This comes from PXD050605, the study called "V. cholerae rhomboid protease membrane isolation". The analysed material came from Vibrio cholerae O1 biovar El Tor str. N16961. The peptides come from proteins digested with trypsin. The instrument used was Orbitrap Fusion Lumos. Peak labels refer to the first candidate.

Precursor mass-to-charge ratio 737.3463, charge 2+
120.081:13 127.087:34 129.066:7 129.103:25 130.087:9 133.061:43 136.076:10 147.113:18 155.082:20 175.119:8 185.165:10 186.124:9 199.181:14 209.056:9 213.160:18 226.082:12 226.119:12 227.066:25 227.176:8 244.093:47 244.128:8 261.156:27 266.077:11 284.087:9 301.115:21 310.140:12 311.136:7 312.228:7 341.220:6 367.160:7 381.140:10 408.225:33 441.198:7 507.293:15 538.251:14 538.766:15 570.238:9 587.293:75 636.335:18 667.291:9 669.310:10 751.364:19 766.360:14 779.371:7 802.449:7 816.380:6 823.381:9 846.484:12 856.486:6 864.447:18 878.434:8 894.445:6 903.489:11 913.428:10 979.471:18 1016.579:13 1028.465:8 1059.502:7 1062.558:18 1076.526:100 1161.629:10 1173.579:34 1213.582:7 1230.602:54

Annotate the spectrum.
y1 +K 147.11
y2 +N 261.16
y3 +F 408.23
y4 +V 507.29
y5 +E 636.34
y6 +D 751.36
y7 +L 864.45
y8 +D 979.47
y9 +P 1076.53
y9(2+) 538.77
y10 +P 1173.58
y10(2+) 587.29
y11 +G 1230.60
b2 +DQ 244.09
b3 +G 301.12
y1-H2O 129.10
y1-NH3 130.09
y2-NH3 244.13
y9-NH3 1059.50
y11-NH3 1213.58
b2-H2O 226.08
b2-NH3 227.07
b3-NH3 284.09
b4-NH3 381.14
int(GP-CO) 127.09
int(GP) 155.08
int(PPD) 310.14
int(GPPD) 367.16
int(PDLD) 441.20
int(PPDLD) 538.25
int(PDLDE) 570.24
int(PPDLDE) 667.29
int(PDLDEV) 669.31
F immonium 120.08

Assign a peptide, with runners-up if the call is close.
DQGPPDLDEVFNK, high

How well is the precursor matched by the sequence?
The error is -0.2 ppm relative to the theoretical m/z of 737.3464.

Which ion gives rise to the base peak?
m/z 1076.526 is assigned as y9, that is, the last 9 residues (PDLDEVFNK), charge 1+.